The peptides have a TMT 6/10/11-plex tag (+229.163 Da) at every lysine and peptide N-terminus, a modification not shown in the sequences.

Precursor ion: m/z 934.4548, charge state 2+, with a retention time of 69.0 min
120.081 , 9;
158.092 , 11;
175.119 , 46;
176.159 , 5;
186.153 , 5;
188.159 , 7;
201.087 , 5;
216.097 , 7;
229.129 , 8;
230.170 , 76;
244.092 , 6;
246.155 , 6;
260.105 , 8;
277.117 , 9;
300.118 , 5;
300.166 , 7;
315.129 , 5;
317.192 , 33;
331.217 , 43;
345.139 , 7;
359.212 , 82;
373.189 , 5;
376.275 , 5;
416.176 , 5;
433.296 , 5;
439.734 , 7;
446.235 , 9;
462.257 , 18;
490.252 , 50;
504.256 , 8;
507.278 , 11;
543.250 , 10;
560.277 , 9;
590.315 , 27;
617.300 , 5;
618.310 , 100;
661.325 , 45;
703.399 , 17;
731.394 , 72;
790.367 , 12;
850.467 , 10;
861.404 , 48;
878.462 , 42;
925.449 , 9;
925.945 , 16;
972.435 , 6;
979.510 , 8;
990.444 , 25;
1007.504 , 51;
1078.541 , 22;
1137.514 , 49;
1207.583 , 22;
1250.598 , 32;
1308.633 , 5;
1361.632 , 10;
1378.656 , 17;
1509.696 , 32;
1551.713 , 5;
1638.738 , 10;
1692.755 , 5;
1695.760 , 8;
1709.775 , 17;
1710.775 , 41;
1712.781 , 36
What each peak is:
175.119	y1+
246.155	y2+
317.192	y3+
446.235	y4+
560.277	y5+
661.325	y6+
790.367	y7+
861.404	y8+
990.444	y9+
1137.514	y10+
1250.598	y11+
1378.656	y12+
1509.696	y13+
359.212	b1+
490.252	b2+
618.310	b3+
731.394	b4+
878.462	b5+
1007.504	b6+
1078.541	b7+
1207.583	b8+
1308.633	b9+
1551.713	b11+
158.092	y1-NH3+
229.129	y2-NH3+
300.166	y3-NH3+
543.250	y5-NH3+
972.435	y9-H2O+
1361.632	y12-NH3+
331.217	a1+
462.257	a2+
590.315	a3+
703.399	a4+
850.467	a5+
979.510	a6+
925.449	p-H2O++
925.945	p-NH3++
201.087	internal EA
216.097	internal TN
244.092	internal NE
260.105	internal MQ
277.117	internal FE
315.129	internal NEA
345.139	internal ETN
373.189	internal MQL
416.176	internal AETN
120.081	imm. F
230.170	intact tag
Peptide matches:
#1 EMQLFEAETNEAAR (confidence 0.99)
Formula: C76[13C]4H127N20[15N]O28S; Calculated monoisotopic mass: 1866.8985 Da; Precursor mass error: -1.8 ppm; Explained intensity: 86%

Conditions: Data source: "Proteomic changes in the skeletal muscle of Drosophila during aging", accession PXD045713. The biological material was derived from Drosophila melanogaster. Recorded for this sample: run type: fraction series; strain: w1118; material: thorax (skeletal muscle), male; mixed conditions: age 1 week and 8 weeks; fraction: 5. The peptides result from digestion with trypsin. Acquisition: HCD on Orbitrap Fusion.